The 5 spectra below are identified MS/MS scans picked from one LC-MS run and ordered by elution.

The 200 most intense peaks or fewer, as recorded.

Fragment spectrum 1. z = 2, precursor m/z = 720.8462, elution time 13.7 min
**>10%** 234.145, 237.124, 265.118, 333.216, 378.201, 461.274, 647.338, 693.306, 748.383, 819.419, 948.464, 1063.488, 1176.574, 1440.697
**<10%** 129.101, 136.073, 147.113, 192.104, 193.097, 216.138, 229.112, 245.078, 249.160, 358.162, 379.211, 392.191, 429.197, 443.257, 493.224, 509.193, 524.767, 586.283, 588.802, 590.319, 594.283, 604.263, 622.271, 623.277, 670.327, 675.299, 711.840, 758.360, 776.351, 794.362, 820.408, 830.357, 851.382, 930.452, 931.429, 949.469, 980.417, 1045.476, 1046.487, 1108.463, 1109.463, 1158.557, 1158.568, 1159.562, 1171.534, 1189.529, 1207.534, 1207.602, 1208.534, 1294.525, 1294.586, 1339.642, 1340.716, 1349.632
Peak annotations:
y(1)	147.11
y(2)	234.15
y(3)	333.22
y(4)	461.27
y(5)	590.32
y(6)	647.34
y(7)	748.38
y(8)	819.42
y(9)	948.46
y(10)	1063.49
y(11)	1176.57
y(11)²⁺	588.80
y(12)	1339.64
y(12)²⁺	670.33
b(2)	265.12
b(3)	378.20
b(4)	493.22
b(5)	622.27
b(6)	693.31
b(7)	794.36
b(8)	851.38
b(9)	980.42
b(10)	1108.46
b(11)	1207.53
b(12)	1294.59
y(1)-H2O	129.10
y(2)-H2O	216.14
y(4)-H2O	443.26
y(9)-H2O	930.45
y(9)-NH3	931.43
y(10)-H2O	1045.48
y(11)-H2O	1158.57
b(5)-H2O	604.26
b(6)-H2O	675.30
b(7)-H2O	776.35
b(11)-H2O	1189.53
a(2)	237.12
p-H2O²⁺	711.84
int(DE)	245.08
int(LDE)	358.16
int(LDEA)	429.20
Imm-Y	136.07
b(5) isotope	623.28
y(9) isotope	949.47
y(10)-H2O isotope	1046.49
b(10) isotope	1109.46
y(11)-H2O isotope	1159.56
b(11) isotope	1208.53
Leading candidate: TYLDEATGEQVSK 99%
Mass error: -0.1 ppm | Matched intensity: 89% | Backbone bonds with an ion: 12 of 12 | Observed mass: 1439.678 Da

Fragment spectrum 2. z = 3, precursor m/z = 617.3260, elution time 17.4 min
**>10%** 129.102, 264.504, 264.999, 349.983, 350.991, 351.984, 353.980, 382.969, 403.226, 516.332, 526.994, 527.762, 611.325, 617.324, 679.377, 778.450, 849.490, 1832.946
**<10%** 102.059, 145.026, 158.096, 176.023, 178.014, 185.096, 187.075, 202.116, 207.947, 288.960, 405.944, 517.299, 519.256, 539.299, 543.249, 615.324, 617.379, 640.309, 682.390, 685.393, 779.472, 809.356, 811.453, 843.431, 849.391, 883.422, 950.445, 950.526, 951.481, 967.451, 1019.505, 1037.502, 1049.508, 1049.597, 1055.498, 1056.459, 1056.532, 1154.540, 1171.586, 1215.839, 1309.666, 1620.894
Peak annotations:
y(3)	403.23
y(3)²⁺	202.12
y(5)	679.38
y(6)	778.45
y(7)	849.49
y(8)	950.53
y(9)	1049.60
y(12)²⁺	682.39
b(12)	1171.59
b(9)-NH3	883.42
b(11)-NH3	1055.50
b(11)-H2O²⁺	527.76
p-H2O³⁺	611.33
p³⁺	617.32
Leading candidate: QTGEAGKEVTAVYIVER 90%
Mass error: -1.1 ppm | Matched intensity: 26% | Backbone bonds with an ion: 7 of 16 | Observed mass: 1848.956 Da

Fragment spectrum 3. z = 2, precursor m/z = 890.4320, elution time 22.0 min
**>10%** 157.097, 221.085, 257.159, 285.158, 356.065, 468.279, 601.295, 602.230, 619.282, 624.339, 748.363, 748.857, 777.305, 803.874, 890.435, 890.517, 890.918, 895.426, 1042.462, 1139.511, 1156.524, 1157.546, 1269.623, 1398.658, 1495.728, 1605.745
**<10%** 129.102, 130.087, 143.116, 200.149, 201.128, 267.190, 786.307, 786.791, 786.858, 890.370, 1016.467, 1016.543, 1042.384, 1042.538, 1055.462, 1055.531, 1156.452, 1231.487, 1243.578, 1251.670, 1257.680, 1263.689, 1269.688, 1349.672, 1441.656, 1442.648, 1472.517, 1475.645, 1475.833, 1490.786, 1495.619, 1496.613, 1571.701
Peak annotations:
y(8)	895.43
y(10)	1156.52
y(11)	1269.62
y(12)	1398.66
y(13)	1495.73
y(13)²⁺	748.36
b(2)	157.10
b(3)	285.16
b(6)	624.34
y(1)-NH3	130.09
y(10)-NH3	1139.51
y(14)-NH3²⁺	803.87
a(2)	129.10
a(3)	257.16
p²⁺	890.44
y(13)²⁺ isotope	748.86
Leading candidate: GVQPEINFTDAQTMTK 90%
Mass error: -0.8 ppm | Matched intensity: 57% | Backbone bonds with an ion: 6 of 15 | Observed mass: 1778.849 Da

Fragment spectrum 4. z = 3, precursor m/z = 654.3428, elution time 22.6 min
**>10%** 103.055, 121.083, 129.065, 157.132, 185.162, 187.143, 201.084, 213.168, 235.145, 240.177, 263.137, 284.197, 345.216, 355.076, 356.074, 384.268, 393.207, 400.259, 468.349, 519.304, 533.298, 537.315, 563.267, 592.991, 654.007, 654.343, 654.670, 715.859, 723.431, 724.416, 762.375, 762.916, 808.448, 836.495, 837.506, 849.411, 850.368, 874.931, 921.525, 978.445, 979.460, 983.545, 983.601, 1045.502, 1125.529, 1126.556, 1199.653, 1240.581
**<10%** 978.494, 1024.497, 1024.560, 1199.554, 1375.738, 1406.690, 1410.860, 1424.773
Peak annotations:
y(4)	400.26
y(5)	537.32
y(7)	723.43
y(8)	836.50
y(11)	1199.65
y(14)²⁺	762.92
b(7)	762.38
b(8)	849.41
b(9)	978.45
b(10)	1125.53
b(10)²⁺	563.27
b(13)-H2O	1406.69
a(2)	157.13
p³⁺	654.34
Leading candidate: AIHDPEVSEFLSVHPGVK 90%
Mass error: +0.6 ppm | Matched intensity: 37% | Backbone bonds with an ion: 8 of 17 | Observed mass: 1960.007 Da

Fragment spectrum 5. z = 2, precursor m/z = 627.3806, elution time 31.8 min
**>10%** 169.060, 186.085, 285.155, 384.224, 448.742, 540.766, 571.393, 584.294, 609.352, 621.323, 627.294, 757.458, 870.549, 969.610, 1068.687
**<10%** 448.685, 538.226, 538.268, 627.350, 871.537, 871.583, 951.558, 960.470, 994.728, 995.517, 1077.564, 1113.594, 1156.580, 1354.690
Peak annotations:
y(5)	571.39
y(7)	757.46
y(8)	870.55
y(9)	969.61
y(10)	1068.69
b(2)	186.09
b(3)	285.16
b(4)	384.22
b(2)-NH3	169.06
Leading candidate: GQVVIDALGILR 90%
Mass error: -2.9 ppm | Matched intensity: 61% | Backbone bonds with an ion: 5 of 11 | Observed mass: 1252.747 Da

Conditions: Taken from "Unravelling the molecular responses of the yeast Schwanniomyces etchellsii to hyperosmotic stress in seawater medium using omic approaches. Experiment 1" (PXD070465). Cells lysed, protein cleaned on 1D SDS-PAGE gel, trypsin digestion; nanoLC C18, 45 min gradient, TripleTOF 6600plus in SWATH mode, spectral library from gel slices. Experimental condition: organism: Schwanniomyces etchellsii; strain: CECT 11406; material: yeast cells. The digest was prepared with trypsin. The instrument used was TripleTOF 6600+.